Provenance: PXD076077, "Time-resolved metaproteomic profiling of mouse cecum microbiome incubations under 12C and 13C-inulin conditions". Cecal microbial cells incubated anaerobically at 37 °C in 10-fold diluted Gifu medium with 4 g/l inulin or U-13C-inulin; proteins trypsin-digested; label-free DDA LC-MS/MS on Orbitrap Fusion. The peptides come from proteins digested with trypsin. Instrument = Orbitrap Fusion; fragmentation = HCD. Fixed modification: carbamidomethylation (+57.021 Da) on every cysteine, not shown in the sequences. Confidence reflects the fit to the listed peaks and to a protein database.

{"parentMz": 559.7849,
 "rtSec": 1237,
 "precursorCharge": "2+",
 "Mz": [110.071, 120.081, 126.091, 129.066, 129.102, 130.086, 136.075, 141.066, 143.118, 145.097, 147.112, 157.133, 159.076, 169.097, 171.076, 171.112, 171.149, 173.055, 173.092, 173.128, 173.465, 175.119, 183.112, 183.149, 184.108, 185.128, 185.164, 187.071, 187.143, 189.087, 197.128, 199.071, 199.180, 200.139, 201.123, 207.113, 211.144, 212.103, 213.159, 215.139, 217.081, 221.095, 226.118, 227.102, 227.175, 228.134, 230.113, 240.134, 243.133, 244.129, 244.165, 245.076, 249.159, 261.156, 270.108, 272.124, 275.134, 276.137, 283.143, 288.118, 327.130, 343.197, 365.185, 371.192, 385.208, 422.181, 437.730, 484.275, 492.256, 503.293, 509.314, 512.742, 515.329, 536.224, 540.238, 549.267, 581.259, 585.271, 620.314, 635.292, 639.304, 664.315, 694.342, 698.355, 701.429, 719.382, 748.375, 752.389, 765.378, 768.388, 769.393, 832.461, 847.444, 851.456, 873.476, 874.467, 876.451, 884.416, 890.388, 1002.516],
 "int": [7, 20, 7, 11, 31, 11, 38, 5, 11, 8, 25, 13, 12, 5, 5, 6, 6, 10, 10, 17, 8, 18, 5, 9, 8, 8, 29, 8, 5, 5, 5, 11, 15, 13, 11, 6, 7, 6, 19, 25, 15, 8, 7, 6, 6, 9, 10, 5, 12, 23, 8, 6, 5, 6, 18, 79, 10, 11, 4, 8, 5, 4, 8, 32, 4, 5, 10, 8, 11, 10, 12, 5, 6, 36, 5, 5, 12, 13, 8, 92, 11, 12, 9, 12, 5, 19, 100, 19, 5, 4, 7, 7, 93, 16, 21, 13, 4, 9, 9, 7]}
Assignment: DGVVIVNCSR
ID confidence: 99%
Monoisotopic mass: 1117.5550 Da; Bonds covered: 7 of 9; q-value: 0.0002; Observed mass: 1117.555 Da
Labelled peaks:
173.06 b2
175.12 y1
244.13 a3
272.12 b3
343.20 a4
371.19 b4
422.18 y3
484.28 b5
536.22 y4
635.29 y5
748.38 y6
847.44 y7